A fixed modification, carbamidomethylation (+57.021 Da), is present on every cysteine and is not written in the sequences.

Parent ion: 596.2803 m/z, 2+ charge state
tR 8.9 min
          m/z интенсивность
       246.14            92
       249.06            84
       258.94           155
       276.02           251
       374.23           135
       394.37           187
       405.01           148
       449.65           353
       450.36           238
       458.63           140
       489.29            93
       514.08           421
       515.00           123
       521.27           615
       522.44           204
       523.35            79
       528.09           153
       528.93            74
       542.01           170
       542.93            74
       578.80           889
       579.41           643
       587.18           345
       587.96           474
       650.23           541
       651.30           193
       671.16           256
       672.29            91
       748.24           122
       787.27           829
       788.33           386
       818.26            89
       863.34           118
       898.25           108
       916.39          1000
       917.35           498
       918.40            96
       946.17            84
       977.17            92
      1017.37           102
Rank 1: FQEHEFQAR
Match confidence: 0.99
Calculated mass: 1190.5469 Da; Mass error: -0.7 ppm; Explained intensity: 62%; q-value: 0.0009; Source protein: 2-methyl-1,2-propanediol dehydrogenase (mpdB, A0A2P4RMC6); Neutral mass: 1190.546 Da; Residues whose order the peaks leave open: F1-Q2
Fragment assignments:
246.14: y2
258.94: b2-NH3
276.02: b2
374.23: y3
394.37: y6++
405.01: b3
458.63: y7++
521.27: y4
522.44: y4 13C
542.01: b4
542.93: b4 13C
587.18: precursor-H2O++
650.23: y5
651.30: y5 13C
671.16: b5
672.29: b5 13C
787.27: y6
788.33: y6 13C
818.26: b6
898.25: y7-H2O
916.39: y7
917.35: y7 13C
946.17: b7
1017.37: b8

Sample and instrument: Enzymatic digestion was performed using trypsin. MS instrument: LTQ Orbitrap. Fragments were measured at unit resolution, so match them within 0.5 m/z.